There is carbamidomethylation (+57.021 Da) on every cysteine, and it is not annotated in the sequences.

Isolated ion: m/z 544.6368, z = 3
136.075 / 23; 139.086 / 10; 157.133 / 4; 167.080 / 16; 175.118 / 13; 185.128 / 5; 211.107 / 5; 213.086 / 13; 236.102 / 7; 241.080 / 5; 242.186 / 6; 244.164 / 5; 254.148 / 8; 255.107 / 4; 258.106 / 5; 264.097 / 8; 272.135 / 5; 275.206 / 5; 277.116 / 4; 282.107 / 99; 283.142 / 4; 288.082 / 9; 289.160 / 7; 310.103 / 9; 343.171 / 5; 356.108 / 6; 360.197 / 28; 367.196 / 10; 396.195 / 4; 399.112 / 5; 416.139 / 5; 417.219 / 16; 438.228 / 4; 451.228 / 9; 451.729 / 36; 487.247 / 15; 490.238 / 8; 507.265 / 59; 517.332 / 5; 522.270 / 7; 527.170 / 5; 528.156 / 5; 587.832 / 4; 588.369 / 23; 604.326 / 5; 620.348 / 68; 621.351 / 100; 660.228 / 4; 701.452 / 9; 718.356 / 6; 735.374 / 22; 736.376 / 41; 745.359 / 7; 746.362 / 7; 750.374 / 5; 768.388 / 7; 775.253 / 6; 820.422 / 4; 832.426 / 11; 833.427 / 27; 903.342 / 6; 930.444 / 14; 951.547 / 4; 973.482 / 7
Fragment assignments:
mz,ion
588.37,y5
136.08,imm Y
701.45,y6
768.39,b6
242.19,b2
517.33,y4
275.21,y2
750.37,b6-18
951.55,y8
Top hit: KIYFESYIAELKK
Match probability: 0.90
Elemental formula: C79H122N16O21; Theoretical neutral mass: 1630.8970 Da; Error: -5.2 ppm; Matched intensity: 10%; Backbone bonds with an ion: 7 of 12; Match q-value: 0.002; From protein: SprE (sprE, A1E5T9); Protein's organism: Flavobacterium johnsoniae; Order not shown by the fragments: K1-I2, Y3-E5, E10-L11

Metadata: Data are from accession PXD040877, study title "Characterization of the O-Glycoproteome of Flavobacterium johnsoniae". The sample was taken from Flavobacterium johnsoniae UW101. Recorded for this sample: strain: UW101; material: soluble fraction; extract: SDS-PAGE gel bands, trypsin digest. The sample was digested using trypsin. Acquisition instrument: Orbitrap Fusion Lumos.